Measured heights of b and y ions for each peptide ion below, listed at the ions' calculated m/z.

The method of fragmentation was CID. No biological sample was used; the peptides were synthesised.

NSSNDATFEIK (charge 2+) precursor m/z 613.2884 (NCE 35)
202.082;0.21 [b2]
260.197;0.16 [y2]
289.114;0.03 [b3]
319.181;0.01 [y5^2+]
354.700;0.01 [y6^2+]
389.239;0.15 [y3]
403.157;0.04 [b4]
412.213;0.01 [y7^2+]
469.235;0.02 [y8^2+]
512.751;0.09 [y9^2+]
518.184;0.15 [b5]
536.308;0.30 [y4]
556.267;0.29 [y10^2+]
589.221;0.06 [b6]
637.356;0.43 [y5]
690.269;0.06 [b7]
708.393;0.41 [y6]
823.420;0.34 [y7]
837.337;0.05 [b8]
937.463;0.63 [y8]
966.380;0.11 [b9]
1024.495;1.00 [y9]
1079.464;0.15 [b10]
1111.527;0.02 [y10]

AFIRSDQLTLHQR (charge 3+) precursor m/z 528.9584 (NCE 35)
152.092;0.01 [y2^2+]
175.119;0.05 [y1]
219.113;0.07 [b2]
220.622;0.12 [y3^2+]
277.164;0.10 [y4^2+]
288.169;0.01 [b5^2+]
303.178;0.32 [y2]
327.688;0.19 [y5^2+]
332.197;0.02 [b3]
345.682;0.01 [b6^2+]
384.230;0.10 [y6^2+]
409.711;0.13 [b7^2+]
440.236;1.00 [y3]
448.259;0.23 [y7^2+]
466.253;0.10 [b8^2+]
488.298;0.05 [b4]
516.777;0.26 [b9^2+]
549.289;0.03 [y9^2+]
553.320;0.67 [y4]
573.319;0.02 [b10^2+]
575.330;0.02 [b5]
627.339;0.13 [y10^2+]
641.849;0.18 [b11^2+]
654.368;0.89 [y5]
683.881;0.45 [y11^2+]
690.357;0.59 [b6]
705.878;0.10 [b12^2+]
757.415;0.09 [y12^2+]
767.452;0.11 [y6]
818.416;0.53 [b7]
895.511;0.02 [y7]
931.500;0.24 [b8]
1010.538;0.01 [y8]
1032.547;0.11 [b9]
1097.570;0.01 [y9]
1145.631;0.10 [b10]
1282.690;0.01 [b11]

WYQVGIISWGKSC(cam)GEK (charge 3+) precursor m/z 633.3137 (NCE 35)
247.107;0.01 [y4^2+]
276.155;0.01 [y2]
290.623;0.01 [y5^2+]
333.177;0.04 [y3]
350.150;0.06 [b2]
354.671;0.01 [y6^2+]
383.182;0.01 [y7^2+]
476.221;0.02 [y8^2+]
478.208;0.05 [b3]
493.208;0.01 [y4]
519.737;0.10 [y9^2+]
576.279;0.20 [y10^2+]
577.277;0.11 [b4]
580.240;0.03 [y5]
661.332;0.42 [y12^2+]
703.367;0.02 [b12^2+]
708.334;0.01 [y6]
710.866;0.41 [y13^2+]
747.382;0.01 [b6]
765.356;0.05 [y7]
774.896;1.00 [y14^2+]
783.382;0.02 [b13^2+]
856.427;0.29 [y15^2+]
860.466;0.01 [b7]
876.414;0.07 [b15^2+]
947.499;0.01 [b8]
951.435;0.01 [y8]
1038.467;0.02 [y9]
1151.551;0.01 [y10]
1190.599;0.01 [b10]
1321.657;0.01 [y12]
1405.726;0.01 [b12]

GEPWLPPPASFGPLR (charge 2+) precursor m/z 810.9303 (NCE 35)
284.124;0.04 [b3]
288.203;0.01 [y2]
385.256;0.01 [y3]
442.277;0.01 [y4]
470.203;0.02 [b4]
471.264;0.01 [y9^2+]
519.790;0.05 [y10^2+]
576.332;0.01 [y11^2+]
583.287;0.48 [b5]
589.346;0.01 [y5]
669.372;0.01 [y12^2+]
676.378;0.01 [y6]
680.340;0.02 [b6]
717.898;0.26 [y13^2+]
747.415;0.01 [y7]
777.393;0.01 [b7]
782.420;0.01 [y14^2+]
844.468;0.01 [y8]
874.446;0.01 [b8]
941.520;0.03 [y9]
945.483;0.01 [b9]
1032.515;0.01 [b10]
1038.573;1.00 [y10]
1151.657;0.03 [y11]
1179.583;0.01 [b11]
1236.605;0.01 [b12]
1337.736;0.01 [y12]
1446.742;0.01 [b14]